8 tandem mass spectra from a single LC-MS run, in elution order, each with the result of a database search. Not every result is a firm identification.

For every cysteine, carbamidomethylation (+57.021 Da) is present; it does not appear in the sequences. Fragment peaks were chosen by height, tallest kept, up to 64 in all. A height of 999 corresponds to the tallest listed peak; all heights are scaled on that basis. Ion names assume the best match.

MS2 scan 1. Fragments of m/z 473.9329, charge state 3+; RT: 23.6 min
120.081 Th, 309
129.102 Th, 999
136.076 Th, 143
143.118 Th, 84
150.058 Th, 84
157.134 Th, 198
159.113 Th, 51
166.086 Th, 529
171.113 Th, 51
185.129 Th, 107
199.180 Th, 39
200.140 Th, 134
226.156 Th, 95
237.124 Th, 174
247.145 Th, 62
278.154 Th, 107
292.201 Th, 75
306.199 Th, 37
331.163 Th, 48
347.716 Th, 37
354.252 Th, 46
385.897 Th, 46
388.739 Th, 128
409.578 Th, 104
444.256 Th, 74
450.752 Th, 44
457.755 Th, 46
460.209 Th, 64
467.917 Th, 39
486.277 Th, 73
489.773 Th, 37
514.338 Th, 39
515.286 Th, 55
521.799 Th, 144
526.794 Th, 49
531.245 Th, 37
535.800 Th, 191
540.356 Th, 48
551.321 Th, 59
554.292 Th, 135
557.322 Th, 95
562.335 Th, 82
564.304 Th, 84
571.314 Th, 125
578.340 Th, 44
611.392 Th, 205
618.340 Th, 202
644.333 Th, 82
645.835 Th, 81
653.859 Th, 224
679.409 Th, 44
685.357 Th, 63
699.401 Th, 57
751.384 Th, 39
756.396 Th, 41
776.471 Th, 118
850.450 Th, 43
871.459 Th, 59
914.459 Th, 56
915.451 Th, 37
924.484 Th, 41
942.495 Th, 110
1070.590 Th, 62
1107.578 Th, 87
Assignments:
- y1, 166.086
- y2, 237.124
- y5, 551.321
- y6, 679.409
- y7, 776.471
- y7^2, 388.739
- y10, 1107.578
- y10^2, 554.292
- y11^2, 618.340
- y12^2, 653.859
- b2, 185.129
- b5, 515.286
- b6, 644.333
- y8-H2O^2, 444.256
- a2, 157.134
- int. KSD, 331.163
- int. PKK, 354.252
- int. KSDE, 460.209
- int. PKKSV, 540.356
- int. PKKSVA, 611.392
- immonium F, 120.081
Suggested sequence: LAKSDEPKKSVAF
ID confidence: 99%

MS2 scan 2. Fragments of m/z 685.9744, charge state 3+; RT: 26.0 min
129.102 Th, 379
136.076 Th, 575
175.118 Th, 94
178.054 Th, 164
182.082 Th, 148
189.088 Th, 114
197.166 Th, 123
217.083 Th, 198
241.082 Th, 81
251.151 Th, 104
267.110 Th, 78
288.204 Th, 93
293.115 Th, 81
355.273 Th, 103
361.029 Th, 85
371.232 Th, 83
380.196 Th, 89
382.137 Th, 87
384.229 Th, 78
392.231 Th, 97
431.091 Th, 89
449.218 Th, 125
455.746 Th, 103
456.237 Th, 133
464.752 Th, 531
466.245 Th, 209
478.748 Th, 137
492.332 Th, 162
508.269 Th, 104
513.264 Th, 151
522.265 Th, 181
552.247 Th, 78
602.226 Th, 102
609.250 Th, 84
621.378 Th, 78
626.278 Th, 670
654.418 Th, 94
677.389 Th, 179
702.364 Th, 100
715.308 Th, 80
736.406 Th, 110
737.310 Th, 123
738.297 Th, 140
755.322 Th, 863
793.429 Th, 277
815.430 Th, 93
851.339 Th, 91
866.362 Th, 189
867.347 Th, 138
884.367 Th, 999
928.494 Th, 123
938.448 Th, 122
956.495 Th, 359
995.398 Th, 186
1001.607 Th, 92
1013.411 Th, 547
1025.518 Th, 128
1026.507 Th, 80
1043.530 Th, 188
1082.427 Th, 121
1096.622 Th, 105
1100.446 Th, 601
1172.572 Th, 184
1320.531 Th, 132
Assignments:
- y1, 182.082
- y3, 466.245
- y4, 626.278
- y5, 755.322
- y6, 884.367
- y7, 1013.411
- y8, 1100.446
- y10, 1320.531
- y13^2, 851.339
- b3, 355.273
- b4, 492.332
- b5, 621.378
- b6, 736.406
- b7, 793.429
- b8, 956.495
- b8^2, 478.748
- b9, 1043.530
- b9^2, 522.265
- b10, 1172.572
- y2-NH3, 293.115
- y3-NH3, 449.218
- y4-NH3, 609.250
- y5-H2O, 737.310
- y5-NH3, 738.297
- y6-H2O, 866.362
- y6-NH3, 867.347
- y7-H2O, 995.398
- y8-H2O, 1082.427
- b9-H2O, 1025.518
- b9-NH3, 1026.507
- b9-H2O^2, 513.264
- a8, 928.494
- int. SE-CO, 189.088
- int. SE, 217.083
- int. IH, 251.151
- int. HE, 267.110
- int. IHE, 380.196
- int. HED, 382.137
- immonium Y, 136.076
Suggested sequence: KIIHEDGYSEEECRQY
ID confidence: 99%

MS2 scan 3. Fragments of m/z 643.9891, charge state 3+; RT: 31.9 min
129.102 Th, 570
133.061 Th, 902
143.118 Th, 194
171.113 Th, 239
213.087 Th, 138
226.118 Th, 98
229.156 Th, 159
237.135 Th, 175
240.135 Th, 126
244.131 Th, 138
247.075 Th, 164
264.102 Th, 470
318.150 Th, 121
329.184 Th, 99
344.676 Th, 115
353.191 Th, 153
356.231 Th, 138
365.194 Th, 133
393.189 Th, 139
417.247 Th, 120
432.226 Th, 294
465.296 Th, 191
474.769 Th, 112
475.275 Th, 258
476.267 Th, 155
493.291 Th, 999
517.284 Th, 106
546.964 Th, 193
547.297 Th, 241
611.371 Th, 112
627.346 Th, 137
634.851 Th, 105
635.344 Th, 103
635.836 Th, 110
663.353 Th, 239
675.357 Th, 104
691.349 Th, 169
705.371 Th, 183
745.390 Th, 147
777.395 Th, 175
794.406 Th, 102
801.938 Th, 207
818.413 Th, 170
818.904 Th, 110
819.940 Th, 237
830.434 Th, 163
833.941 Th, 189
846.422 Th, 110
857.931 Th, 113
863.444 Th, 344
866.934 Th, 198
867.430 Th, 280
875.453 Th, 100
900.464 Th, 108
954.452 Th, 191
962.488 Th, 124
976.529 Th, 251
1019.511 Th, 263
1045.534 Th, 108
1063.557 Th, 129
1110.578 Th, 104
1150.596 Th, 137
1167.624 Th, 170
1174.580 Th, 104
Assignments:
- y1, 133.061
- y2, 264.102
- y9, 954.452
- b3, 356.231
- b4, 493.291
- b6, 705.371
- b6^2, 353.191
- b8, 863.444
- b8^2, 432.226
- b9, 976.529
- b10, 1063.557
- b11, 1150.596
- b13^2, 675.357
- b15^2, 777.395
- b16^2, 833.941
- y2-NH3, 247.075
- b2-NH3, 240.135
- b4-H2O, 475.275
- b4-NH3, 476.267
- b6-NH3^2, 344.676
- b8-NH3, 846.422
- b10-H2O, 1045.534
- a4, 465.296
- int. GI-CO, 143.118
- int. GI, 171.113
- int. PD, 213.087
- int. VH, 237.135
- int. M[Oxidation]GI, 318.150
- int. QVH, 365.194
Suggested sequence: KQVHPDTGISSKAM[Oxidation]GIMN
ID confidence: 99%

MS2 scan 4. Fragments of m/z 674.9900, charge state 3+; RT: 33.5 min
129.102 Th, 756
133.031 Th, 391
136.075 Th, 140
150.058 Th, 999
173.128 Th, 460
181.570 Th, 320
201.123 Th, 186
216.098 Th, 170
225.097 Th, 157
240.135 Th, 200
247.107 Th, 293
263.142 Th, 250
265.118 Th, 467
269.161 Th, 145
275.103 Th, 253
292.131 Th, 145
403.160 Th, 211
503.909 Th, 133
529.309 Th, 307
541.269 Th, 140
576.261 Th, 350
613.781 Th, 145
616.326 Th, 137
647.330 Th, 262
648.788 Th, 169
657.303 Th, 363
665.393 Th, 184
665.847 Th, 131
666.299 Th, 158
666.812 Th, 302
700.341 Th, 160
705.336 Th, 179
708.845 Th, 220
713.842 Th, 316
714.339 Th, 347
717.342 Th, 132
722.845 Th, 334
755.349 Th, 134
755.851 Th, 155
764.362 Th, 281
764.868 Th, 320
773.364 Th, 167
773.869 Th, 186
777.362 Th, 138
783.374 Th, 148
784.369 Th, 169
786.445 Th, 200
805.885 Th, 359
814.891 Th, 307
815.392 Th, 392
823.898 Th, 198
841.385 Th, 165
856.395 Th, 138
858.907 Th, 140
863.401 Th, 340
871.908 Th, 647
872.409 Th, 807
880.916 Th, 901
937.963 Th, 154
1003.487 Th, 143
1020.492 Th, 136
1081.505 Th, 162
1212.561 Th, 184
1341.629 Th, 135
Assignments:
- y1, 150.058
- y2, 263.142
- y9, 1003.487
- b6, 777.362
- b8, 1020.492
- b11^2, 666.299
- b12^2, 722.845
- b13^2, 773.364
- b14^2, 823.898
- b15^2, 880.916
- b2-H2O, 275.103
- b3-H2O, 403.160
- b10-H2O^2, 613.781
- b11-H2O^2, 657.303
- b12-H2O^2, 713.842
- b12-NH3^2, 714.339
- b13-H2O^2, 764.362
- b13-NH3^2, 764.868
- b14-H2O^2, 814.891
- b14-NH3^2, 815.392
- b15-H2O^2, 871.908
- b15-NH3^2, 872.409
- a2, 265.118
- int. SL-CO, 173.128
- int. SL, 201.123
- int. TN, 216.098
- int. SH, 225.097
- int. YQ, 292.131
- immonium Y, 136.075
- b13^2 iso1, 773.869
Suggested sequence: EYQKNNKDSHSLTTNIM
ID confidence: 99%

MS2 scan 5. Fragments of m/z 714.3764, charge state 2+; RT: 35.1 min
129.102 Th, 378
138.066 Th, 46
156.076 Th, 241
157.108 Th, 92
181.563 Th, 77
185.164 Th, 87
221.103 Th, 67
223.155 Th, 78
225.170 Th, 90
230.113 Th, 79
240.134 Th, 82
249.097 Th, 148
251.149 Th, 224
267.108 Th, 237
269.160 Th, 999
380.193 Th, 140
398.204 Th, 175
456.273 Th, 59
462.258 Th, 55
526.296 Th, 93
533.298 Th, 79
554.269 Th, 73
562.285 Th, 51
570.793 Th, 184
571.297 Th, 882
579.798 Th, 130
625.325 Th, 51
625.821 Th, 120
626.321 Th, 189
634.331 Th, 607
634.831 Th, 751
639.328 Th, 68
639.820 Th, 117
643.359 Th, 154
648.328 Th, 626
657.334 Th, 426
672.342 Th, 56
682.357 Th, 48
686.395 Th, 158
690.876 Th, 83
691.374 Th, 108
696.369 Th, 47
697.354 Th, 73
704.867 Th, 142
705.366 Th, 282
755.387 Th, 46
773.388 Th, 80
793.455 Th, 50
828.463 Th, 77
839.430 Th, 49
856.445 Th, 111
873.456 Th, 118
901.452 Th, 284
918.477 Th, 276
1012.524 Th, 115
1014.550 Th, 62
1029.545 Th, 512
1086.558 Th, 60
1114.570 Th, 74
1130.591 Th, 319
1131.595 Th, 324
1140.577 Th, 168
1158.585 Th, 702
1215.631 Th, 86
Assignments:
- y2, 269.160
- y3, 398.204
- y4, 526.296
- y7, 856.445
- b3, 456.273
- b4, 571.297
- b5, 672.342
- b6, 773.388
- b7, 901.452
- b8, 1029.545
- b9, 1158.585
- b9^2, 579.798
- b10^2, 648.328
- y2-H2O, 251.149
- y3-H2O, 380.193
- y7-NH3, 839.430
- b4-NH3, 554.269
- b6-H2O, 755.387
- b8-NH3, 1012.524
- b9-H2O, 1140.577
- b9-H2O^2, 570.793
- b10-H2O^2, 639.328
- b10-NH3^2, 639.820
- a7, 873.456
- a9, 1130.591
- prec-H2O^2, 704.867
- prec-NH3^2, 705.366
- int. TQ, 230.113
- int. EH-H2O, 249.097
- int. EH, 267.108
- a9 iso1, 1131.595
Suggested sequence: RIWDTTQKEHL as its M+1 isotope
ID confidence: 99%

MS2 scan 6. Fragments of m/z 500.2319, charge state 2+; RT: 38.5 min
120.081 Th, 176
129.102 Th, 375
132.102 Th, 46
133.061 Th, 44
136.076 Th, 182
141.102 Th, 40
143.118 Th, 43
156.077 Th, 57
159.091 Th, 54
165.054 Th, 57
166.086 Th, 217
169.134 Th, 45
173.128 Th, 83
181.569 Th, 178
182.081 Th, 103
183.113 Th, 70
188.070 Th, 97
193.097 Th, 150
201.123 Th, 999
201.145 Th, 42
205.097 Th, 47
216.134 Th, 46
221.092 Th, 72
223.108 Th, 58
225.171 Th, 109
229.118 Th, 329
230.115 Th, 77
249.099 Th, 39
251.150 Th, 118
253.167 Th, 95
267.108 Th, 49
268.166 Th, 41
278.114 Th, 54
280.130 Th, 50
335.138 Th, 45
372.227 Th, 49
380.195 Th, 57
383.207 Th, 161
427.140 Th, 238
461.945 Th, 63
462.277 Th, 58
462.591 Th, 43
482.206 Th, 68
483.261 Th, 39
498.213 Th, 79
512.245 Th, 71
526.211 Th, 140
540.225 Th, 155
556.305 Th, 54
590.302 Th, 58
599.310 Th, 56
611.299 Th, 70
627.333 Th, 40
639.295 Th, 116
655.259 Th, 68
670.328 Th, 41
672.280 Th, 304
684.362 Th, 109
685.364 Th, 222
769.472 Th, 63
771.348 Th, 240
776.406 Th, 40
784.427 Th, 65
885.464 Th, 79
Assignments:
- y1, 133.061
- y3, 383.207
- y4, 512.245
- y5, 672.280
- y6, 771.348
- b2, 229.118
- y5-NH3, 655.259
- a2, 201.123
- int. EHL, 380.195
- int. CEH, 427.140
- int. VCEH, 526.211
- int. CEHL, 540.225
Suggested sequence: DLVCEHLN
ID confidence: 99%

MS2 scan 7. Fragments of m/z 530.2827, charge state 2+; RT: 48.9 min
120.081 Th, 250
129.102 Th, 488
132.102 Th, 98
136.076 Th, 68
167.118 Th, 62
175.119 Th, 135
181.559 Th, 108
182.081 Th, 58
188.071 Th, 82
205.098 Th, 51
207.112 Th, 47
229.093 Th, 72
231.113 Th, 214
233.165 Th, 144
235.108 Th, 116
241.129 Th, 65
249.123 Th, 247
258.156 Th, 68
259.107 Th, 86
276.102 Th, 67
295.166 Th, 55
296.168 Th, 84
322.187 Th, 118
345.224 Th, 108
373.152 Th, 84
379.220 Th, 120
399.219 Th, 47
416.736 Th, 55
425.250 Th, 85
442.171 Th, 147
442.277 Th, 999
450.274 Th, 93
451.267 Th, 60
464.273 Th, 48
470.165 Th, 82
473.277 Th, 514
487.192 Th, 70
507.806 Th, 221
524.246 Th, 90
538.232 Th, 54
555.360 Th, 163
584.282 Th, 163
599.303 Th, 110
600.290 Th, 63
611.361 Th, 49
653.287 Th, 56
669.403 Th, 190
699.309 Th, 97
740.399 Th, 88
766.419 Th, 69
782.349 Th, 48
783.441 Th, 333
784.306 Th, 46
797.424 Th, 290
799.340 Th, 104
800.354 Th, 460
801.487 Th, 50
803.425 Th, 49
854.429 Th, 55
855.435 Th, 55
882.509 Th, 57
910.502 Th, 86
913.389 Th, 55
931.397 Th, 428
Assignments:
- y1, 175.119
- y3, 345.224
- y4, 442.277
- y5, 555.360
- y6, 669.403
- y7, 783.441
- y4-NH3, 425.250
- y7-NH3, 766.419
- b2-H2O, 259.107
- b3-H2O, 373.152
- b4-H2O, 487.192
- a2, 249.123
- immonium F, 120.081
Suggested sequence: EFNNLPAVR
ID confidence: 99%

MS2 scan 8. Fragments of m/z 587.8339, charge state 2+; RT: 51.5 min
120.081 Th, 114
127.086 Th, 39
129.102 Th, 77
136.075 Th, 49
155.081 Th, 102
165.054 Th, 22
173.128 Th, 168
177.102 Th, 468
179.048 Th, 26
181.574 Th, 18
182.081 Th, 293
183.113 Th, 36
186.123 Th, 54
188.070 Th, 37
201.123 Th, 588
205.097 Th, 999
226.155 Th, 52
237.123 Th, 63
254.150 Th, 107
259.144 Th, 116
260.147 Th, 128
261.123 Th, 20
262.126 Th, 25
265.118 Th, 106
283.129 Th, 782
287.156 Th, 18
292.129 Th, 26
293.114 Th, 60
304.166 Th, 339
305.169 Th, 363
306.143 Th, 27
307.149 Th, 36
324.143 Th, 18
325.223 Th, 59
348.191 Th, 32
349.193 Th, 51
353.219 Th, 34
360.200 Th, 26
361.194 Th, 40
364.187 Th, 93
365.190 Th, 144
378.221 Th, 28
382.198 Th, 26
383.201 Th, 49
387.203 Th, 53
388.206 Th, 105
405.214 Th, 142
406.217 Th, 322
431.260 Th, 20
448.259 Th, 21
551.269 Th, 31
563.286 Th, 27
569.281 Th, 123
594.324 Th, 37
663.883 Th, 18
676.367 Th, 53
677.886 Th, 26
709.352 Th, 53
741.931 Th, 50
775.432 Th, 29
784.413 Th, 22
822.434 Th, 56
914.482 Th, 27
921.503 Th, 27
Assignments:
- y4, 431.260
- y5, 594.324
- y6, 709.352
- y7, 822.434
- y8, 921.503
- b2, 155.081
- b3, 254.150
- b4, 353.219
- a2, 127.086
- a3, 226.155
- a4, 325.223
- immonium Y, 136.075
Suggested sequence: GPVVIDYGKVQ
ID confidence: 60%

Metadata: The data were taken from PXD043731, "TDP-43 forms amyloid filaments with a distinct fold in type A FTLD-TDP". The analysed material came from Homo sapiens. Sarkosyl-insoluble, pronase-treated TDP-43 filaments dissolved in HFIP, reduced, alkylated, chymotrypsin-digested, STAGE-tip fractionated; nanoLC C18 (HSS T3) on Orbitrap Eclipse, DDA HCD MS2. The digestion used chymotrypsin. Which instrument and fragmentation? Orbitrap Eclipse and HCD.